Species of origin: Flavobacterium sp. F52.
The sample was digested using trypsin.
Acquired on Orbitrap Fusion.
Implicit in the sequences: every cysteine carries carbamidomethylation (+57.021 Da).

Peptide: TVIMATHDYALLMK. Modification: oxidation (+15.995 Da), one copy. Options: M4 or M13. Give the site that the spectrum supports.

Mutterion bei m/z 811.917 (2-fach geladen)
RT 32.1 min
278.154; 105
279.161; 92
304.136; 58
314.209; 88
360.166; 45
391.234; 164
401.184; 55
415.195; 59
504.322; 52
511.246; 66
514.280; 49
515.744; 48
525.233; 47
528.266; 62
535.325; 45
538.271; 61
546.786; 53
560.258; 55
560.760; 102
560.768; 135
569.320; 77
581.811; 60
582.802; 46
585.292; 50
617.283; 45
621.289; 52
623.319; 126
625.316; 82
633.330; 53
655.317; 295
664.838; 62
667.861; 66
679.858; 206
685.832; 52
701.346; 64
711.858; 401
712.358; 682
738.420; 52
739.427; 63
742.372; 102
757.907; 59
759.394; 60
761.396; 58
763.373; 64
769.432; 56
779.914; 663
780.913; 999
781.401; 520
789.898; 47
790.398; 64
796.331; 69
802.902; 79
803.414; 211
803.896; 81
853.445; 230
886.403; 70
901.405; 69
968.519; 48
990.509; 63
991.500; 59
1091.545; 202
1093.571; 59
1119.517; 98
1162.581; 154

It is on M4, making the peptide TVIM[Oxidation]ATHDYALLMK. There is a fit between y3 at 391.234, y7 at 853.445 and y9 at 1091.545 and M4, and none between y3 at 391.234, y7 at 853.445 and y9 at 1091.545 and M13.

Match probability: 98%
Fragment assignments:
- y2, 278.15
- b3, 314.21
- y3, 391.23
- y4, 504.32
- b5-H2O, 514.28
- b9-H2O 2+, 515.74
- b10 2+, 560.26
- y10 2+, 581.81
- y11-CH4SO 2+, 623.32
- b6, 633.33
- y11 2+, 655.32
- y12-CH4SO 2+, 679.86
- y12 2+, 711.86
- y12 2+ 13C, 712.36
- y6, 738.42
- y13 2+, 761.40
- prec-CH4SO 2+, 779.91
- prec-H2O 2+, 802.90
- prec-NH3 2+, 803.41
- y7, 853.45
- y8, 990.51
- y9, 1091.55
- b10, 1119.52
- y10, 1162.58